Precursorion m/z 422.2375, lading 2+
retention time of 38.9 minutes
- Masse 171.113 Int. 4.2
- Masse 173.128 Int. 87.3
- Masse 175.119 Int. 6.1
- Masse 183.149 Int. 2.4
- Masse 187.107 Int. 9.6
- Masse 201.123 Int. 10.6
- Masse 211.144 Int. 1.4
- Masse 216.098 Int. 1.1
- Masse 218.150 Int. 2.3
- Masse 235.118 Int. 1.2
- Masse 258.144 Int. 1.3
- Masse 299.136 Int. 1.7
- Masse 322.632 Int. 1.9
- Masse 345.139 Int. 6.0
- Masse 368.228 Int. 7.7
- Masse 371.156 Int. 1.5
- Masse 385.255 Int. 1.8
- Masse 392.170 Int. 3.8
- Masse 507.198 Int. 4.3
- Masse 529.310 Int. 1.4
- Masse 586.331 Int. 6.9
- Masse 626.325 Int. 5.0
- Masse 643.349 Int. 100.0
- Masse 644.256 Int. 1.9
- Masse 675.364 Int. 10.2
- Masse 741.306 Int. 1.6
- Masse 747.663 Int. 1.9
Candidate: SIGGGSPLR
Est. probability: 0.99
PTMs: none
Molecular formula: C35H62N12O12
Precursor mass error: -0.7 ppm
Explained intensity: 83%
Cleavages seen: 5 of 8
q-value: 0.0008
Precursor neutral mass: 842.460 Da
Stretches of unproven order: S1-I2, G5-S6, P7-L8
Peaks accounted for: y7 = 643.349, a2 = 173.128, b2 = 201.123, y3-NH3 = 368.228, y6 = 586.331, y1 = 175.119, y7-NH3 = 626.325, internal IG = 171.113, internal PL-CO = 183.149, y3 = 385.255, internal GGSP = 299.136, y5 = 529.310, internal PL = 211.144, b3 = 258.144

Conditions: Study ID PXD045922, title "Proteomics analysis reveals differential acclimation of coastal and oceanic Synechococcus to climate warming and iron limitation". Recorded for this sample: organism: Synechococcus sp; material: cells; medium: Aquil synthetic seawater. The protein sample was treated with trypsin for digestion. Mass spectrometer: Q Exactive.